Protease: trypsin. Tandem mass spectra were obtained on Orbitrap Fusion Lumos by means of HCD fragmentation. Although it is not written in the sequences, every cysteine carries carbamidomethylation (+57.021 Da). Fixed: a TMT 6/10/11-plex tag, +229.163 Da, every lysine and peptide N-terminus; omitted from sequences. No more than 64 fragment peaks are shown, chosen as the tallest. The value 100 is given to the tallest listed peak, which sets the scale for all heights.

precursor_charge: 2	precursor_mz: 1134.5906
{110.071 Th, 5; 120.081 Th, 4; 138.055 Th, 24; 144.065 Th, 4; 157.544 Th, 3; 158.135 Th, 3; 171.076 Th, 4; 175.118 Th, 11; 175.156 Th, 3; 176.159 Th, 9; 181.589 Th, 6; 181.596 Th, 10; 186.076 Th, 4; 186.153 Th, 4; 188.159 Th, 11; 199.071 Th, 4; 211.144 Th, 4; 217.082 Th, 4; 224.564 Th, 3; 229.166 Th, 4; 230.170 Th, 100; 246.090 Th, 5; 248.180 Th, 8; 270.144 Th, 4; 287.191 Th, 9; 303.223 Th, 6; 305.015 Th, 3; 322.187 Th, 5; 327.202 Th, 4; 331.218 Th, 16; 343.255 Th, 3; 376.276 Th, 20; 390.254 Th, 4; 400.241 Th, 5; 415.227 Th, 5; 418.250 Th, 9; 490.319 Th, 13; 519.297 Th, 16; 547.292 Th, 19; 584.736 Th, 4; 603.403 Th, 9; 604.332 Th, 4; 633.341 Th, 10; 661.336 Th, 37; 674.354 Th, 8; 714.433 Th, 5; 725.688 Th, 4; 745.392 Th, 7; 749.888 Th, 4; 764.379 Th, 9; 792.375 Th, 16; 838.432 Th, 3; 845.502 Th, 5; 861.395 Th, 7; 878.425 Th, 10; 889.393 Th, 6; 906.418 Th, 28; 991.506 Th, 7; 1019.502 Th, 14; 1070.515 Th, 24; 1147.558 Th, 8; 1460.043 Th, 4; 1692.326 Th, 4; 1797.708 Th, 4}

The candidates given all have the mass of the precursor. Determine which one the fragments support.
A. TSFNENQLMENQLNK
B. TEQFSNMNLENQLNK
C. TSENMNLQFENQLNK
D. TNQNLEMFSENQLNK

C; TSENMNLQFENQLNK. Match counts for b and y ions: 6 for A, 5 for B, 12 for C and 5 for D.

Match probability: 99%
Annotation: immonium F = 120.08; tag ion = 230.17; a1+ = 303.22; b1+ = 331.22; y1+ = 376.28; a2+ = 390.25; b2-H2O+ = 400.24; b2+ = 418.25; y2+ = 490.32; a3+ = 519.30; b3+ = 547.29; y3+ = 603.40; a4+ = 633.34; b4+ = 661.34; y4-NH3+ = 714.43; a5+ = 764.38; b5+ = 792.38; y5+ = 845.50; a6+ = 878.43; b6-NH3+ = 889.39; b6+ = 906.42; a7+ = 991.51; b7+ = 1019.50; b8+ = 1147.56